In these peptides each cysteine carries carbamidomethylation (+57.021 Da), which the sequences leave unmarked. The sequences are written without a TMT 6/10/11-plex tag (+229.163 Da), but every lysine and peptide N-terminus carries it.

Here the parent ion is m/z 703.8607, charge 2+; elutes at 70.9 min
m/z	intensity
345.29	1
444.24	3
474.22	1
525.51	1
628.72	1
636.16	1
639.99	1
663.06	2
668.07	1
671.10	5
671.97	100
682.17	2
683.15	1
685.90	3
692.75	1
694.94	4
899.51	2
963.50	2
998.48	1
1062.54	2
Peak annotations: 345.29 [y3 +IGR] | 444.24 [b2 +VD] | 1062.54 [b7] | 694.94 [p-H2O++]
Top hit: VDM(ox)VNEEIGR
Reliability: 90%
PTMs: oxidation on M3; Theoretical neutral mass: 1405.7074 Da; Precursor error: -0.4 ppm; Share of listed intensity explained: 8%; Bond coverage: 2 of 9; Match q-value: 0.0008; Protein's organism: Mus musculus; Residues whose order the peaks leave open: V1-D2, M3-E7, I8-R10

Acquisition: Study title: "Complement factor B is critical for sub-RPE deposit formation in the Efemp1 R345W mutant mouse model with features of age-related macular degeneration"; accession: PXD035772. Derived from Mus musculus. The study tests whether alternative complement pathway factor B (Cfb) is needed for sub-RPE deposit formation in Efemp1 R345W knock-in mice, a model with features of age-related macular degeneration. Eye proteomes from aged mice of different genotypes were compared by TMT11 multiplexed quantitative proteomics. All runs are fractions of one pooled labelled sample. Proteins were cut into peptides with trypsin. Precursors were fragmented using CID; instrument: Orbitrap Fusion Lumos. Low-resolution MS/MS; allow 0.5 m/z on fragment masses.